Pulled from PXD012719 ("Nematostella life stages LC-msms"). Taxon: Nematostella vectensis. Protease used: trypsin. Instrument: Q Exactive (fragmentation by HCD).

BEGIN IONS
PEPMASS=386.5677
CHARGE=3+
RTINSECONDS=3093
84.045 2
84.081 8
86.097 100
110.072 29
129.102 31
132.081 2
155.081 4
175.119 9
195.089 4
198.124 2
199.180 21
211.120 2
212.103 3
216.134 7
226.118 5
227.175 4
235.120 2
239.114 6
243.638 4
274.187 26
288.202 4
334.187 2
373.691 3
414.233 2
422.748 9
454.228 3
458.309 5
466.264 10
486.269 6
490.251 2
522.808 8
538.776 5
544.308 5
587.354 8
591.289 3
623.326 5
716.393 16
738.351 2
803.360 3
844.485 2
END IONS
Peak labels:
y1 +R 175.119
y2 +L 288.202
y4 +AV 458.309
y5 +E 587.354
y6 +E 716.393
y7 +K 844.485
y7++ 422.748
y8++ +S 466.264
y9++ +L 522.808
b2 +IL 227.175
y7-NH3++ 414.233
a2 199.180
internal SK-H2O 198.124
internal SK 216.134
imm E-H2O 84.045
imm K-NH3 84.081
imm L/I 86.097
Proposed sequence: ILSKEEAVLR (prob. 0.99)
Modified residues: none
Formula: C51H92N14O16
Backbone bonds with an ion: 8 of 9
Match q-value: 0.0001
Organism: Nematostella vectensis
Stretches of unproven order: A7-V8